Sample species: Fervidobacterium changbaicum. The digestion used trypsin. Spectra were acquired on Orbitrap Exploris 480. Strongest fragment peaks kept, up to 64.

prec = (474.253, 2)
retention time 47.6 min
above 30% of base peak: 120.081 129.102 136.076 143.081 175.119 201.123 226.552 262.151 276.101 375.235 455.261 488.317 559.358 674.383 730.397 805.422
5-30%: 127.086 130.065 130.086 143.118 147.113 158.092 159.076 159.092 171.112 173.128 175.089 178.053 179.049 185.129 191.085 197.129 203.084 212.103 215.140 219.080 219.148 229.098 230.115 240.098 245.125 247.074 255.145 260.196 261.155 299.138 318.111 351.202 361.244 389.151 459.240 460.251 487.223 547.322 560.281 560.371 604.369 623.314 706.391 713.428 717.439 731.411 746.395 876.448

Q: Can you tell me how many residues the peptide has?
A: 9 residues in total.

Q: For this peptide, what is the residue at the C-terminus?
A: R, that is, arginine.

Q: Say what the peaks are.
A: 674.383 = y6+ | 559.358 = y5+ | 143.081 = b2+ | 805.422 = y7+ | 175.119 = y1+ | 262.151 = y2+ | 488.317 = y4+ | 375.235 = y3+ | 318.111 = internal-AMD | 245.125 = y2-NH3+ | 158.092 = y1-NH3+ | 389.151 = b4+

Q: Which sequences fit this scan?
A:
- AAMDAIISR (firm, 99%)

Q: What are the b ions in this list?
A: b2 and b4.

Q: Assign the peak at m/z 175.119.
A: Peak at m/z 175.119, assigned y1+: the last residue (R), charge 1+.

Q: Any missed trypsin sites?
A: Missed sites: 0.